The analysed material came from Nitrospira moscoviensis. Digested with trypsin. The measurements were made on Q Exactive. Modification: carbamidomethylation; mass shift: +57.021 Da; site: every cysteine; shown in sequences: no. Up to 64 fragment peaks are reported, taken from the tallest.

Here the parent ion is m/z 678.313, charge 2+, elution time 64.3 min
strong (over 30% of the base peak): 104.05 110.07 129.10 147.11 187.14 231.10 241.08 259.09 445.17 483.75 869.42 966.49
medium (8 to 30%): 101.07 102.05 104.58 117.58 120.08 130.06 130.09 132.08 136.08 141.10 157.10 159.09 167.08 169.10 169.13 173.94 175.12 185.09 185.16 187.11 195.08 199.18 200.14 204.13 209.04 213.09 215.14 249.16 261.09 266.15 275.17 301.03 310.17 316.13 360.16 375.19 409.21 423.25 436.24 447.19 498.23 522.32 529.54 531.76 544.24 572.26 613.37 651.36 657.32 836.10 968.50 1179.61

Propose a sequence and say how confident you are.
EEMPSMEVLYK 0.99

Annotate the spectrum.
102.05	a(1)
104.05	immonium M
129.10	y(1)-H2O
130.09	y(1)-NH3
136.08	immonium Y
147.11	y(1)
157.10	int PS-CO
167.08	int PS-H2O
185.09	int PS
231.10	a(2)
241.08	b(2)-H2O
259.09	b(2)
261.09	int EM
310.17	y(2)
360.16	int MEV
423.25	y(3)
445.17	int EMPS
447.19	int SMEV
483.75	y(8)(2+)
522.32	y(4)
544.24	int PSMEV
651.36	y(5)
966.49	y(8)

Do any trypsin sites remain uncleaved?
Count: 0.

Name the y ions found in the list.
y1, y2, y3, y4, y5 and y8.

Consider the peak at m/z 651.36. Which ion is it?
The ion y(5) accounts for m/z 651.36: the last 5 residues (EVLYK), charge 1+.

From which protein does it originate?
Thiol-disulfide oxidoreductase ResA (resA, A0A0K2G859), residues 92 to 102.